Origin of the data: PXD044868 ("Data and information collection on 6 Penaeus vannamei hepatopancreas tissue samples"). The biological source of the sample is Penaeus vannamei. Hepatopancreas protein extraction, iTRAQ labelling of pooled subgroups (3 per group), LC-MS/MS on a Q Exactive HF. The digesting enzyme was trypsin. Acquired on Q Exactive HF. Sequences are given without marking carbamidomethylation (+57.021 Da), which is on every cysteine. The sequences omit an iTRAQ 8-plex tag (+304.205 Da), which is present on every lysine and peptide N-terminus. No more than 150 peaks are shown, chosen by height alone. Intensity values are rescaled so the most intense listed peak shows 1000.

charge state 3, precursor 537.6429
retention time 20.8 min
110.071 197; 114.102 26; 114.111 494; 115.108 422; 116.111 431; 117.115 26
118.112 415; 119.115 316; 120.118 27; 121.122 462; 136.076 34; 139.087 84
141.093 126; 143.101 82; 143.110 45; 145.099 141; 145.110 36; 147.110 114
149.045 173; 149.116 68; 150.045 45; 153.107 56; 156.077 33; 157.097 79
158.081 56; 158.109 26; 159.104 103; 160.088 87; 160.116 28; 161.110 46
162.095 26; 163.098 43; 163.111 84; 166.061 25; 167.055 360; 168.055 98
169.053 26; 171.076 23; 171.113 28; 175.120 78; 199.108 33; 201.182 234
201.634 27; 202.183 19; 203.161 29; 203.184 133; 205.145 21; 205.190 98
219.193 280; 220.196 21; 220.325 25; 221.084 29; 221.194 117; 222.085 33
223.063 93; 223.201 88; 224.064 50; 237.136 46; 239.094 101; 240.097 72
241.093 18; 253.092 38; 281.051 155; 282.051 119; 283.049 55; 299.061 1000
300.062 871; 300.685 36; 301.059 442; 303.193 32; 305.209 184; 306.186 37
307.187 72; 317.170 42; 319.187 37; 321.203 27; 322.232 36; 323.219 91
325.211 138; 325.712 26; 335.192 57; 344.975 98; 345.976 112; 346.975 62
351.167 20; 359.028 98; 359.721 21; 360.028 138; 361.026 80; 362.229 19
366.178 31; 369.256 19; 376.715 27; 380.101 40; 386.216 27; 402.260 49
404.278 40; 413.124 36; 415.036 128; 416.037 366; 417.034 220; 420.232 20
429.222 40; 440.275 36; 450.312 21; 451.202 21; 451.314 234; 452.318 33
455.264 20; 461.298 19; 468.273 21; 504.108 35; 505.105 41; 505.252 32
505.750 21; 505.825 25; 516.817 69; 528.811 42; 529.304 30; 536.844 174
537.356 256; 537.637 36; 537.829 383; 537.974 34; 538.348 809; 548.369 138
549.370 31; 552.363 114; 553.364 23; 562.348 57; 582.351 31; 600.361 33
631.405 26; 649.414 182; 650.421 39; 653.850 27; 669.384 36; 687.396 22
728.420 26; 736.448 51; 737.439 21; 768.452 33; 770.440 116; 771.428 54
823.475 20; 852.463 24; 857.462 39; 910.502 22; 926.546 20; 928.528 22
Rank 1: PPTSTSSPTK (confidence 0.85); something else (confidence 0.15)
Monoisotopic mass: 1609.9137 Da
Error: -4.2 ppm
Matched intensity: 25%
Protein: VWFA domain-containing protein (C7M84_015310, A0A423SR26)
Location: 287-296
Species: Penaeus vannamei
Observed mass: 1609.907 Da
Peptide ends: one end was not made by the enzyme
Order not fixed by the main ion series: P2-T3
Peak assignments: y1 451.314, y2 552.363, y3 649.414, y3^2 325.211, y4 736.448, y5 823.475, b1 402.260, b3 600.361, b4 687.396, y3-H2O 631.405, y4-H2O^2 359.721, b3-H2O 582.351, b4-H2O 669.384, b6-H2O 857.462, intact tag 305.209, tag reporter 114.102, tag reporter 114.111, tag reporter 115.108, tag reporter 116.111, tag reporter 117.115, tag reporter 118.112, tag reporter 119.115, tag reporter 120.118, tag reporter 121.122, y3^2 isotope 325.712, y1 isotope 452.318, y2 isotope 553.364, y3 isotope 650.421